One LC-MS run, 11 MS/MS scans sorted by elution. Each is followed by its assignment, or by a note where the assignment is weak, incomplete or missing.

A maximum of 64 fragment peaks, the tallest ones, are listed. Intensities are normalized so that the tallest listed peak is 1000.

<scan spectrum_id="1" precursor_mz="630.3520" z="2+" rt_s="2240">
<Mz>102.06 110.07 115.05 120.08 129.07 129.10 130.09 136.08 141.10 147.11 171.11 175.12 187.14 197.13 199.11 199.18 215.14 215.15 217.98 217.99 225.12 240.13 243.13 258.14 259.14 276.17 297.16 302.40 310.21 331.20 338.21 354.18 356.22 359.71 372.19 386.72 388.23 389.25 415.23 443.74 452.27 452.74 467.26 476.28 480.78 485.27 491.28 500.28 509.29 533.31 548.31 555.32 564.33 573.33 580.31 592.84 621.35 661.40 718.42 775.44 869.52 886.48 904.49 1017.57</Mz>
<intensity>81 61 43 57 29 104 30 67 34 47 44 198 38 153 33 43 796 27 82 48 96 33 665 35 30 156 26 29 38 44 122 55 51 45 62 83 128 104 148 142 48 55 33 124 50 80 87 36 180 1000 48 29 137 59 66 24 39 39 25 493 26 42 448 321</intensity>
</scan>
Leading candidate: ELLEK[+114.0429]GSITR, confident
PTMs: a diglycine remnant of ubiquitin on K5; Precursor mass error: +1.1 ppm; Share of listed intensity explained: 73%; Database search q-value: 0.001
Peaks accounted for:
175.12 → y1 +R
276.17 → y2 +T
389.25 → y3 +I
476.28 → y4 +S
533.31 → y5 +G
775.44 → y6 +K[+114.0429]
388.23 → y6^2+
904.49 → y7 +E
452.74 → y7^2+
1017.57 → y8 +L
509.29 → y8^2+
243.13 → b2 +EL
356.22 → b3 +L
259.14 → y2-NH3
886.48 → y7-H2O
443.74 → y7-H2O^2+
500.28 → y8-H2O^2+
225.12 → b2-H2O
338.21 → b3-H2O
102.06 → a1
215.14 → a2
621.35 → precursor-H2O^2+
240.13 → internal GSI-H2O
258.14 → internal GSI
354.18 → internal EK[+114.0429]-H2O
372.19 → internal EK[+114.0429]
485.27 → internal LEK[+114.0429]

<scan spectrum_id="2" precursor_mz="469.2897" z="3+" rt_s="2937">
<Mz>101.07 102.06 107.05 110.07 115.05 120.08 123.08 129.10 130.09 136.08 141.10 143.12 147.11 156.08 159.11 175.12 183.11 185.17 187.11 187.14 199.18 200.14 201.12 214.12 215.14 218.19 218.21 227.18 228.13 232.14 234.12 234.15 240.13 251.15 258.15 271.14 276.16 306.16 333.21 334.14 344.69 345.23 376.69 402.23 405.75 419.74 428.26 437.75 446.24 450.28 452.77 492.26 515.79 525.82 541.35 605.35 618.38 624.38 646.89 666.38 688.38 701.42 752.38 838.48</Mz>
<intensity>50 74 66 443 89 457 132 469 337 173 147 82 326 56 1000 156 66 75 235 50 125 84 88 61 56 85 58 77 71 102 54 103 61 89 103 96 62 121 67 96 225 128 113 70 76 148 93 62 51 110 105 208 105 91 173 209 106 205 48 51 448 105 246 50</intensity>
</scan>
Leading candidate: LK[+114.0429]VLHAQILEK, confident
PTMs: a diglycine remnant of ubiquitin on K2; Precursor mass error: +1.4 ppm; Share of listed intensity explained: 26%; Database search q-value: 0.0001
Peaks accounted for:
147.11 → y1 +K
276.16 → y2 +E
701.42 → y6
838.48 → y7 +H
419.74 → y7^2+
525.82 → y9^2+ +VL
646.89 → y10^2+ +K[+114.0429]
452.77 → b7^2+
129.10 → y1-H2O
130.09 → y1-NH3
258.15 → y2-H2O
101.07 → Imm-Q
102.06 → Imm-E
110.07 → Imm-H
Likely interfering peptide: SVM[+15.9949]LM[+15.9949]LGR [z=2] - y1 175.12, b2 187.11, y2 232.14, b3 334.14, y3 345.23, y4 492.26, y5 605.35, y6 752.38

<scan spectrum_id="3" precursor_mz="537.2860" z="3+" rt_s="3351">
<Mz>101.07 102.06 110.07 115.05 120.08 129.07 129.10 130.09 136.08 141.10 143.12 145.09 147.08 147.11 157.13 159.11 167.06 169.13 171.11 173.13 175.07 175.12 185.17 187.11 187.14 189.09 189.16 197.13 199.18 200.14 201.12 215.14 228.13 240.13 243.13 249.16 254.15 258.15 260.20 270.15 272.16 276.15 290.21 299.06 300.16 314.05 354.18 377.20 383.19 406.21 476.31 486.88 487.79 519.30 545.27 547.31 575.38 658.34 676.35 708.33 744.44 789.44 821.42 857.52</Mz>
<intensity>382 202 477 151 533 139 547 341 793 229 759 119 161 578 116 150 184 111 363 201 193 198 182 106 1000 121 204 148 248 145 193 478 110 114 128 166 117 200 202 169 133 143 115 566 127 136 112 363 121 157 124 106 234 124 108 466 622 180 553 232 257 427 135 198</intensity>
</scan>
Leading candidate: SSQK[+114.0429]YIIEGLTEK, confident
PTMs: a diglycine remnant of ubiquitin on K4; Precursor mass error: +0.2 ppm; Share of listed intensity explained: 39%; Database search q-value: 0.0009
Peaks accounted for:
147.11 → y1 +K
276.15 → y2 +E
377.20 → y3 +T
547.31 → y5 +GL
676.35 → y6 +E
789.44 → y7 +I
175.07 → b2 +SS
545.27 → b4 +QK[+114.0429]
708.33 → b5 +Y
821.42 → b6 +I
129.10 → y1-H2O
130.09 → y1-NH3
258.15 → y2-H2O
658.34 → y6-H2O
147.08 → a2
254.15 → internal GLT-H2O
272.16 → internal GLT
300.16 → internal IEG
519.30 → internal K[+114.0429]YI
101.07 → Imm-Q
102.06 → Imm-E
136.08 → Imm-Y

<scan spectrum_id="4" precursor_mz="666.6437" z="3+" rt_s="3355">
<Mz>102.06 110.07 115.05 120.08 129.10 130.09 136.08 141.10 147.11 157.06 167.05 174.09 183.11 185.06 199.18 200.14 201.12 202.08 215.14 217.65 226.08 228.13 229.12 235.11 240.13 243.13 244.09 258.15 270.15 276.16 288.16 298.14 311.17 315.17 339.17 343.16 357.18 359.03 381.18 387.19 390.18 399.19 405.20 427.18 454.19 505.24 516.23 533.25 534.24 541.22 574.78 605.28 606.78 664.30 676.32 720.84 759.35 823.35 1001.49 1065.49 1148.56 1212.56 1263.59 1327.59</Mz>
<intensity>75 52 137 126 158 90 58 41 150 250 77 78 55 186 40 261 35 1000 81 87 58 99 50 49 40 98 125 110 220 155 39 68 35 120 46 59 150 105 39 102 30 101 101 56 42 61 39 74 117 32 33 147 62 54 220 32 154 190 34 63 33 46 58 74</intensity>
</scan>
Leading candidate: SNLENIDFK[+114.0429]M[+15.9949]AAEEEK, confident
PTMs: a diglycine remnant of ubiquitin on K9 and oxidation on M10; Precursor mass error: +2.2 ppm; Share of listed intensity explained: 78%; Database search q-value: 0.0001
Peaks accounted for:
147.11 → y1 +K
276.16 → y2 +E
405.20 → y3 +E
534.24 → y4 +E
605.28 → y5 +A
676.32 → y6 +A
823.35 → y7 +M[+15.9949]
1065.49 → y8 +K[+114.0429]
533.25 → y8^2+
1212.56 → y9 +F
606.78 → y9^2+
1327.59 → y10 +D
664.30 → y10^2+
720.84 → y11^2+ +I
202.08 → b2 +SN
315.17 → b3 +L
129.10 → y1-H2O
130.09 → y1-NH3
258.15 → y2-H2O
387.19 → y3-H2O
516.23 → y4-H2O
759.35 → y7-CH4SO
1001.49 → y8-CH4SO
1148.56 → y9-CH4SO
574.78 → y9-CH4SO^2+
1263.59 → y10-CH4SO
185.06 → b2-NH3
298.14 → b3-NH3
427.18 → b4-NH3
541.22 → b5-NH3
174.09 → a2
200.14 → internal NL-CO
201.12 → internal ID-CO
215.14 → internal LE-CO
226.08 → internal EN-H2O
228.13 → internal NL
229.12 → internal ID
243.13 → internal LE
244.09 → internal EN
339.17 → internal NLE-H2O
343.16 → internal NID
357.18 → internal NLE
390.18 → internal K[+114.0429]M[+15.9949]
505.24 → internal DFK[+114.0429]
102.06 → Imm-E
120.08 → Imm-F

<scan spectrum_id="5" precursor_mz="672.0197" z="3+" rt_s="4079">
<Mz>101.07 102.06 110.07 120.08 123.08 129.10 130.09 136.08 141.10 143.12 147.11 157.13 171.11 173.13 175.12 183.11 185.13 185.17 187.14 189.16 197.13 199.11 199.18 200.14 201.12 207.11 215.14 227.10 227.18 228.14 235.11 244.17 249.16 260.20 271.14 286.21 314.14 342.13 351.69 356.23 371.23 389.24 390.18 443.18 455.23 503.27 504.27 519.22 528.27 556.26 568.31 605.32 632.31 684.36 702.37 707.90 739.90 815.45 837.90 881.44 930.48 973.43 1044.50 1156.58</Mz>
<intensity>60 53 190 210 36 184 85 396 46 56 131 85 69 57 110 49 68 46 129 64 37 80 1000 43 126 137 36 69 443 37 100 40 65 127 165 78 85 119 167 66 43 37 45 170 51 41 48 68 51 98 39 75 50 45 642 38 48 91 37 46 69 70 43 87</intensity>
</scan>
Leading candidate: IIIK[+114.0429]M[+15.9949]EPEDIPTDELK, confident
PTMs: a diglycine remnant of ubiquitin on K4 and oxidation on M5; Precursor mass error: +1.6 ppm; Share of listed intensity explained: 60%; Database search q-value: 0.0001
Peaks accounted for:
147.11 → y1 +K
260.20 → y2 +L
389.24 → y3 +E
504.27 → y4 +D
605.32 → y5 +T
702.37 → y6 +P
351.69 → y6^2+
815.45 → y7 +I
930.48 → y8 +D
1156.58 → y10 +PE
837.90 → y13^2+ +K[+114.0429]M[+15.9949]E
227.18 → b2 +II
129.10 → y1-H2O
130.09 → y1-NH3
371.23 → y3-H2O
684.36 → y6-H2O
199.18 → a2
171.11 → internal PT-CO
199.11 → internal PT
227.10 → internal EP
314.14 → internal PTD
342.13 → internal PED
356.23 → internal IK[+114.0429]
390.18 → internal K[+114.0429]M[+15.9949]
443.18 → internal PTDE
503.27 → internal IK[+114.0429]M[+15.9949]
519.22 → internal K[+114.0429]M[+15.9949]E
556.26 → internal PTDEL
632.31 → internal IK[+114.0429]M[+15.9949]E
102.06 → Imm-E

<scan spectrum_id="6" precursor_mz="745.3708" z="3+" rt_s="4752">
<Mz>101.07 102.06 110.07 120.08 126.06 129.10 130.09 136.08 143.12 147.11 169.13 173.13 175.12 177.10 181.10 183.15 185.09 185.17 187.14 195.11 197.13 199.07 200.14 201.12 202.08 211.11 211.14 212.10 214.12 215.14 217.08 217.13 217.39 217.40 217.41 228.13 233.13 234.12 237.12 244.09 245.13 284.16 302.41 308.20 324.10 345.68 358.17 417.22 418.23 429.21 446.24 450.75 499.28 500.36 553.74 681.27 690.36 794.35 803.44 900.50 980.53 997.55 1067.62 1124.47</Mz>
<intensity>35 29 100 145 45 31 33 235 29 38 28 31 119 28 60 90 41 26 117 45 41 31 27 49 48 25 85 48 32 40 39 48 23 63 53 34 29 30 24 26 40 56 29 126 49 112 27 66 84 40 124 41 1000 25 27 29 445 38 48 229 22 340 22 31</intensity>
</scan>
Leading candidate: YC[+57.0215]DK[+114.0429]INSEIPPLPFPSSR, confident
PTMs: carbamidomethylation on C2 and a diglycine remnant of ubiquitin on K4; Precursor mass error: +3.0 ppm; Share of listed intensity explained: 73%; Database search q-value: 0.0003
Peaks accounted for:
175.12 → y1 +R
446.24 → y4 +PSS
690.36 → y6 +PF
345.68 → y6^2+
803.44 → y7 +L
900.50 → y8 +P
450.75 → y8^2+
997.55 → y9 +P
499.28 → y9^2+
324.10 → b2 +YC[+57.0215]
681.27 → b4 +DK[+114.0429]
794.35 → b5 +I
1124.47 → b8 +NSE
429.21 → y4-NH3
980.53 → y9-NH3
553.74 → b8-H2O^2+
183.15 → internal IP-CO
185.09 → internal PS
195.11 → internal PP
199.07 → internal SE-H2O
200.14 → internal IN-CO
202.08 → internal NS
211.14 → internal IP
217.08 → internal SE
217.13 → internal PF-CO
228.13 → internal IN
245.13 → internal PF
308.20 → internal IPP
358.17 → internal DK[+114.0429]
102.06 → Imm-E
120.08 → Imm-F
136.08 → Imm-Y

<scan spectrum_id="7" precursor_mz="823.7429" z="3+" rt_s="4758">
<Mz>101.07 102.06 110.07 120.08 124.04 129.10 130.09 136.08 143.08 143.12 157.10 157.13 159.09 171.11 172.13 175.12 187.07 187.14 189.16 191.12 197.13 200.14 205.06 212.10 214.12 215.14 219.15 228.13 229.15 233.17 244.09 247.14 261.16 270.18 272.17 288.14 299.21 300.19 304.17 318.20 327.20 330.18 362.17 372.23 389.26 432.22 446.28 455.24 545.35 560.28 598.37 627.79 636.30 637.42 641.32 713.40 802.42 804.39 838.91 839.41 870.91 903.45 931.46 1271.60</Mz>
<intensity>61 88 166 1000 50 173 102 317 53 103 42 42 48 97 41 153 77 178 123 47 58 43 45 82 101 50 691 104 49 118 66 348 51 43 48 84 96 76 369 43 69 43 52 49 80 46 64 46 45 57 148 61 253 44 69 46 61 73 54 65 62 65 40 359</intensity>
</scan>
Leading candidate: FVGLGVFVDTYPNEEK[+114.0429]QQER, fairly confident
PTMs: a diglycine remnant of ubiquitin on K16; Precursor mass error: +3.9 ppm; Share of listed intensity explained: 63%; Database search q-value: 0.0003
Peaks accounted for:
175.12 → y1 +R
432.22 → y3 +QE
560.28 → y4 +Q
802.42 → y5 +K[+114.0429]
931.46 → y6 +E
1271.60 → y9 +PNE
636.30 → y9^2+
247.14 → b2 +FV
304.17 → b3 +G
627.79 → y9-NH3^2+
219.15 → a2
129.10 → internal VG-CO
143.12 → internal GL-CO
157.10 → internal VG
171.11 → internal GL
212.10 → internal PN
228.13 → internal GLG
244.09 → internal NE
270.18 → internal VGL
327.20 → internal VGLG
362.17 → internal FVD
101.07 → Imm-Q
102.06 → Imm-E
120.08 → Imm-F
136.08 → Imm-Y

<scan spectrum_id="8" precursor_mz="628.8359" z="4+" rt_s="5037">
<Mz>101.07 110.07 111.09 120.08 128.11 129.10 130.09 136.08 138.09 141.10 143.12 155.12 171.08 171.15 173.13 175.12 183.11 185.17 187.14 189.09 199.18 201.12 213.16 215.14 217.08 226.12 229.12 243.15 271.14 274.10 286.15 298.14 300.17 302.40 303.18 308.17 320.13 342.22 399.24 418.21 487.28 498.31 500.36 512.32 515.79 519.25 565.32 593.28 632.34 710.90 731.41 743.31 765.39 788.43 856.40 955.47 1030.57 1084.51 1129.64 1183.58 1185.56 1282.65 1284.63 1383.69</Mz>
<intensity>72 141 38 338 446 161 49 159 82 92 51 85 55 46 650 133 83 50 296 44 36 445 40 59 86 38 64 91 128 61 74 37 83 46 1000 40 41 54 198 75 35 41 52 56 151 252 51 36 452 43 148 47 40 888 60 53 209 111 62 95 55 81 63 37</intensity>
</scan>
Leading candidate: VTDGFTQGHIVEVVK[+114.0429]GVLTDQR, confident
PTMs: a diglycine remnant of ubiquitin on K15; Precursor mass error: +2.5 ppm; Share of listed intensity explained: 74%; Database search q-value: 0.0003
Peaks accounted for:
175.12 → y1 +R
303.18 → y2 +Q
418.21 → y3 +D
519.25 → y4 +T
632.34 → y5 +L
731.41 → y6 +V
788.43 → y7 +G
1030.57 → y8 +K[+114.0429]
515.79 → y8^2+
1129.64 → y9 +V
565.32 → y9^2+
201.12 → b2 +VT
1284.63 → b12
1383.69 → b13 +V
286.15 → y2-NH3
183.11 → b2-H2O
298.14 → b3-H2O
173.13 → a2
185.17 → internal IV-CO
187.14 → internal LT-CO
189.09 → internal TD-CO
213.16 → internal IV
215.14 → internal LT
217.08 → internal TD
229.12 → internal VE
274.10 → internal TDG
300.17 → internal K[+114.0429]G
308.17 → internal GHI
320.13 → internal DGF
342.22 → internal VK[+114.0429]
399.24 → internal VK[+114.0429]G
498.31 → internal VVK[+114.0429]G
512.32 → internal K[+114.0429]GVL
101.07 → Imm-Q
110.07 → Imm-H
120.08 → Imm-F

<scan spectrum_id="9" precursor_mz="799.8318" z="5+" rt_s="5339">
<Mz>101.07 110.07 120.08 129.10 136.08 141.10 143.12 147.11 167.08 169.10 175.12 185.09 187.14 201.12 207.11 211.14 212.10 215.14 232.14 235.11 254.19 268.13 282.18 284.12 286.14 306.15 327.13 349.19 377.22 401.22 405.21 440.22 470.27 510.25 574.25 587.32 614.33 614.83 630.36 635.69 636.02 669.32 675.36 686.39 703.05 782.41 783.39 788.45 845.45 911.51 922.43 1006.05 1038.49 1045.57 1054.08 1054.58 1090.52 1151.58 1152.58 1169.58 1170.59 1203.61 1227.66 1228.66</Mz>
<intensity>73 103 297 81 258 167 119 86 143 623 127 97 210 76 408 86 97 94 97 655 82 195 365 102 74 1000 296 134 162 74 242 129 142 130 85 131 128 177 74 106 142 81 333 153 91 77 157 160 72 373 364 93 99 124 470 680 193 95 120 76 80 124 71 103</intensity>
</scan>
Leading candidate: SFAVPAIPPPGPPTYDPALPSTPLLSQQALNHHIHSVK, tentative
Peaks accounted for:
147.11 → y1 +K
470.27 → y4 +HSV
911.51 → y16^2+
1054.08 → y19^2+ +PST
703.05 → y19^3+
235.11 → b2 +SF
306.15 → b3 +A
405.21 → b4 +V
686.39 → b7 +PAI
129.10 → y1-H2O
1045.57 → y19-NH3^2+
207.11 → a2
377.22 → a4
268.13 → internal PST-H2O
282.18 → internal PAI
284.12 → internal DPA
286.14 → internal PST
349.19 → internal PPPG
574.25 → internal PPTYD
101.07 → Imm-Q
110.07 → Imm-H
120.08 → Imm-F
136.08 → Imm-Y
1054.58 → y19^2+ 13C

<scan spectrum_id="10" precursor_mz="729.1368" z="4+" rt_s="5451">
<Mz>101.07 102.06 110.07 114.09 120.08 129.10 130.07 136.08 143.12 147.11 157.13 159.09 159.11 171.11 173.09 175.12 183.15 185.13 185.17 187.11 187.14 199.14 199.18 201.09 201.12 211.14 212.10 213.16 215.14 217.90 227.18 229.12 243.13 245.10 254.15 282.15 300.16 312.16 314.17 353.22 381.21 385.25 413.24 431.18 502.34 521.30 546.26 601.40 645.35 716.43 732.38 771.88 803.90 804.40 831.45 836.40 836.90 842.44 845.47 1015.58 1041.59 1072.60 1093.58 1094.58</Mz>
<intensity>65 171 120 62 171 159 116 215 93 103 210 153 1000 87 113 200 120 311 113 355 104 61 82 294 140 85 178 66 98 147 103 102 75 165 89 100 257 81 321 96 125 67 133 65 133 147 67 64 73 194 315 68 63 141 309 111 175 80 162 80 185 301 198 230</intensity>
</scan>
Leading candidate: SVIGLM[+15.9949]DIKPVDWEEIGGLEDVK[+114.0429]LK, fairly confident
PTMs: oxidation on M6 and a diglycine remnant of ubiquitin on K23; Precursor mass error: -0.8 ppm; Share of listed intensity explained: 33%; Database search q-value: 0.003
Peaks accounted for:
147.11 → y1 +K
502.34 → y3 +K[+114.0429]L
601.40 → y4 +V
716.43 → y5 +D
845.47 → y6 +E
1015.58 → y8 +GL
1072.60 → y9 +G
187.11 → b2 +SV
129.10 → y1-H2O
159.11 → a2
282.15 → internal EIG-H2O
300.16 → internal EIG
312.16 → internal PVD
102.06 → Imm-E
159.09 → Imm-W
Likely interfering peptide: LAEVLEAVM[+15.9949]PHLDQTPNPLVSSVFHR [z=4] - y1 175.12, b2 185.13, b3 314.17, b4 413.24, y5 645.35, y6 732.38, y7 831.45, y9 1041.59

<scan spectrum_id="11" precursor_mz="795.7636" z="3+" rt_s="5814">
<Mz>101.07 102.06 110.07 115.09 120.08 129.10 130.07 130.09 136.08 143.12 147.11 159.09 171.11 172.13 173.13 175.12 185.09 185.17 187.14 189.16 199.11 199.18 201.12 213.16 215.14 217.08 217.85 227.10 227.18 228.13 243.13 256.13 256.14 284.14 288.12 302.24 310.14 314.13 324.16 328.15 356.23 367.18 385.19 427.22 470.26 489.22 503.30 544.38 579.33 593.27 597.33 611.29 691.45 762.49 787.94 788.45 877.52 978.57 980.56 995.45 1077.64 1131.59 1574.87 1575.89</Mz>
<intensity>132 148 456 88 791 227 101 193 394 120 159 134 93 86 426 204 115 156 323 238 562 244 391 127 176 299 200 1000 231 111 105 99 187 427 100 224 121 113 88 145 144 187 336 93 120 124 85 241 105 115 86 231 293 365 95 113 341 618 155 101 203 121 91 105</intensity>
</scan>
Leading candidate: LSPEPWTPETGLVTDAFKLKR, confident
PTMs: none; Precursor mass error: -2.1 ppm; Share of listed intensity explained: 35%; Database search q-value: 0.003
Peaks accounted for:
175.12 → y1 +R
544.38 → y4 +KLK
691.45 → y5 +F
762.49 → y6 +A
877.52 → y7 +D
978.57 → y8 +T
1077.64 → y9 +V
1574.87 → y14
787.94 → y14^2+
201.12 → b2 +LS
427.22 → b4 +PE
173.13 → a2
288.12 → internal ETG
314.13 → internal SPE
324.16 → internal PEP
102.06 → Imm-E
120.08 → Imm-F
159.09 → Imm-W
788.45 → y14^2+ 13C
1575.89 → y14 13C

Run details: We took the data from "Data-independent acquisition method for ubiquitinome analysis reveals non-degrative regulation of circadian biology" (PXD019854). The sample analysed here came from Homo sapiens. Sample details: strain: U2OS; material: cells; treatment: MG132 (proteasome inhibitor); dose: 10 µM; time: 4 h; medium: DMEM with 10% fetal bovine serum; extract: diGly (K-ε-GG) antibody enrichment; fraction: pool P2. Digestion: trypsin. How were the spectra acquired? On Q Exactive, using HCD.